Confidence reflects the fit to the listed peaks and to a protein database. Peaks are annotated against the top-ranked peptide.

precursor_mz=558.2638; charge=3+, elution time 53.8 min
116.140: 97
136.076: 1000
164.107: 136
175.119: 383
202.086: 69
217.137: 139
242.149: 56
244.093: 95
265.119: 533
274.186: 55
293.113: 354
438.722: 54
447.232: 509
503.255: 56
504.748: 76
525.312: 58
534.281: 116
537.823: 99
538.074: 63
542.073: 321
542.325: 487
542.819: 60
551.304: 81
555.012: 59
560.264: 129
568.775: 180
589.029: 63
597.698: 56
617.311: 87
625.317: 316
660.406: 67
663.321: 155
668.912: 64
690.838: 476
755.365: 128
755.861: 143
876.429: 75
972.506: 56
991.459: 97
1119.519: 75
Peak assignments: 175.119 = y_1 | 551.304 = y_4 | 447.232 = y_7^2+ | 504.748 = y_8^2+ | 568.775 = y_9^2+ | 625.317 = y_10^2+ | 690.838 = y_11^2+ | 755.365 = y_12^2+ | 293.113 = b_2 | 534.281 = y_4-NH3 | 663.321 = y_5-NH3 | 876.429 = y_7-NH3 | 438.722 = y_7-NH3^2+ | 991.459 = y_8-NH3 | 1119.519 = y_9-NH3 | 560.264 = y_9-NH3^2+ | 265.119 = a_2 | 242.149 = int LQ | 244.093 = int QD | 136.076 = imm(Y) | 755.861 = y_12^2+ isotope
Match: YEMLQDNVEGYRR (99%)
Theoretical neutral mass: 1671.7675 Da
Share of listed intensity explained: 71%
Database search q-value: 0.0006
Taxon: Mus musculus
Neutral mass: 1671.770 Da
Order taken from the database: N7-E9, G10-R12

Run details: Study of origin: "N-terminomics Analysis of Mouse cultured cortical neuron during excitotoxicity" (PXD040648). The sample originates from Mus musculus. Recorded for this sample: strain: C57BL/6; material: primary cortical neurons (embryonic, 7 days in vitro); medium: neurobasal medium with B27; extract: N-terminal peptide enrichment (TAILS); fraction: fraction 1. Protease for the digest: trypsin. The peptide ions were fragmented by HCD; the mass spectrometer was LTQ Orbitrap.